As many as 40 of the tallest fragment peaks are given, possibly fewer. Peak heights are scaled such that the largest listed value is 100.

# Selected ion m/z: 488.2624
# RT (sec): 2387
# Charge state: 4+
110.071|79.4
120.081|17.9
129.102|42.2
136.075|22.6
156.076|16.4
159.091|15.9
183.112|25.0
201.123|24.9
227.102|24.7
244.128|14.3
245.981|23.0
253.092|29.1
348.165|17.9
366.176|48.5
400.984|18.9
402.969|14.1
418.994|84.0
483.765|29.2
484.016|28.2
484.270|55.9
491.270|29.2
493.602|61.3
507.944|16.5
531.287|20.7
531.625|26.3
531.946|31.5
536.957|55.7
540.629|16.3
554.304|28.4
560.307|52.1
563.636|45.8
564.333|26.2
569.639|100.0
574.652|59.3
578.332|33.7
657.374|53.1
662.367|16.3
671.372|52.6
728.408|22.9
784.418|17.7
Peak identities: 244.13 is y2, 657.37 is y6, 728.41 is y7, 366.18 is b3, 540.63 is b14^3, 569.64 is b15^3, 227.10 is y2-NH3, 484.27 is y9-H2O^2, 784.42 is y14-NH3^2, 348.17 is b3-H2O, 201.12 is a2, 483.77 is precursor-H2O^4, 253.09 is internal-DH, 110.07 is Imm-H, 159.09 is Imm-W, 484.02 is precursor-H2O^4 13C
Leading candidate: LDHWALTQRTARAVSPQ, probability 90%
Calculated monoisotopic mass: 1949.0231 Da
Error: -1.4 ppm
Bond coverage: 5 of 16
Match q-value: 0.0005
Protein match: Leukocyte-associated immunoglobulin-like receptor 1 (LAIR1, Q6GTX8)
Position in protein: 254-270
Protein's organism: Homo sapiens
Residues the ladder does not order: L1-H3, W4-T10, R12-V14, P16-Q17

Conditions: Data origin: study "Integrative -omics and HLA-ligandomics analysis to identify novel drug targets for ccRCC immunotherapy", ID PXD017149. Source organism: Homo sapiens. Sample details: material: tumor tissue; clinical group: clear cell renal cell carcinoma; extract: HLA class II peptides (Tü39 and L243 immunoprecipitation). Protease digestion: not performed. Fragmentation was carried out by HCD, with LTQ Orbitrap as the instrument.